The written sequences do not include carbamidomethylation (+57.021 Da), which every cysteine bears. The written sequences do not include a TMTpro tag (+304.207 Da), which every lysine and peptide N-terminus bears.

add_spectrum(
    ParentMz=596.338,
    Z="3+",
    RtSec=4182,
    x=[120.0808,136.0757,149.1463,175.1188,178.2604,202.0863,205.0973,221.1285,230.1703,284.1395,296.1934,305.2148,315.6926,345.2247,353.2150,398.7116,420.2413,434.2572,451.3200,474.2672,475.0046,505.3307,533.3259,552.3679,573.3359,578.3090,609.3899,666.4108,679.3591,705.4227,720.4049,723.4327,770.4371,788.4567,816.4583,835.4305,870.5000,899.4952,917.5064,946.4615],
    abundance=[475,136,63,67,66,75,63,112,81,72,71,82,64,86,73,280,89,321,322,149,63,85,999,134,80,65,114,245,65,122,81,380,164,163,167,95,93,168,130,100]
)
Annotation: 120.0808 -> imm(F); 205.0973 -> internal FG; 284.1395 -> internal PW; 296.1934 -> y3-H2O^2; 305.2148 -> cleaved tag; 353.2150 -> y5-H2O^2; 434.2572 -> b1; 451.3200 -> y1; 505.3307 -> a2; 533.3259 -> b2; 552.3679 -> y2; 609.3899 -> y3; 666.4108 -> y4; 705.4227 -> y5-H2O; 723.4327 -> y5; 816.4583 -> b4; 870.5000 -> y6; 899.4952 -> b5-H2O; 917.5064 -> b5
Peptide call: EVPWTFGGGTK
Reliability: 99%
Other possibilities: nothing close
PTMs: only the fixed ones; Cleavages seen: 9 of 10; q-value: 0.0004

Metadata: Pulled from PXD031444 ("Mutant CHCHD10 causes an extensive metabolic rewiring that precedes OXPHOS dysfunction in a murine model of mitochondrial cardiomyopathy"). Origin (species): Mus musculus. Experimental condition: material: heart. Protein cleavage by trypsin. The spectra come from Orbitrap Fusion Lumos, and fragmentation was by HCD.